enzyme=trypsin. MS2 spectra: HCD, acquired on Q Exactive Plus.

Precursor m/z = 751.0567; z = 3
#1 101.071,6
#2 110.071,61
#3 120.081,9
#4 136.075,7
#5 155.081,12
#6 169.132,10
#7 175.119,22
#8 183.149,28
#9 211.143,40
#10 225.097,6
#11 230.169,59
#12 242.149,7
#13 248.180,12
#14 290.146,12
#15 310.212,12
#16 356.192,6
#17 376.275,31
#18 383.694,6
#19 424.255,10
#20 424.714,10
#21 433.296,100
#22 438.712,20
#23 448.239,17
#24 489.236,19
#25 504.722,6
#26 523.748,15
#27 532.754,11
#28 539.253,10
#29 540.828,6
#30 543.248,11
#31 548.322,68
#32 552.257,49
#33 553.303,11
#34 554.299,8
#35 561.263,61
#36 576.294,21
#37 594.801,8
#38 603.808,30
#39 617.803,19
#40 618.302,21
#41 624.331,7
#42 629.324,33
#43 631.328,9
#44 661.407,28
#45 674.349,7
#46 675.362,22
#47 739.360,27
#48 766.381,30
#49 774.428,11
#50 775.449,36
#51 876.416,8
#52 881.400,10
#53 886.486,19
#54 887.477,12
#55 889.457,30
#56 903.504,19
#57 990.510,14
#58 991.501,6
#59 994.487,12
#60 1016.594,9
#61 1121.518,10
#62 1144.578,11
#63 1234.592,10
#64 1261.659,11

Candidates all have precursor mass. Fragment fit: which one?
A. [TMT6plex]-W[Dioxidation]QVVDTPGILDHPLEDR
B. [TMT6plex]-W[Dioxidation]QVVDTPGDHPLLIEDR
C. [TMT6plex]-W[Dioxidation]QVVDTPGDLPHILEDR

A fits best. b and y ions that find a matching peak: 18 for A, 13 for B and 13 for C.

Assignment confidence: 90%
Peak annotations:
imm H 110.07
tag ion 230.17
y5 629.32
b5 889.46
y6 766.38
y13^2 739.36
b3 675.36
y1 175.12
b2 576.29
y8-17^2 489.24
b1 448.24
b6 990.51
y2 290.15
y8 994.49
b4 774.43
y11 1261.66
b8 1144.58
y7 881.40
y11^2 631.33
y9^2 554.30
imm Q 101.07
y6^2 383.69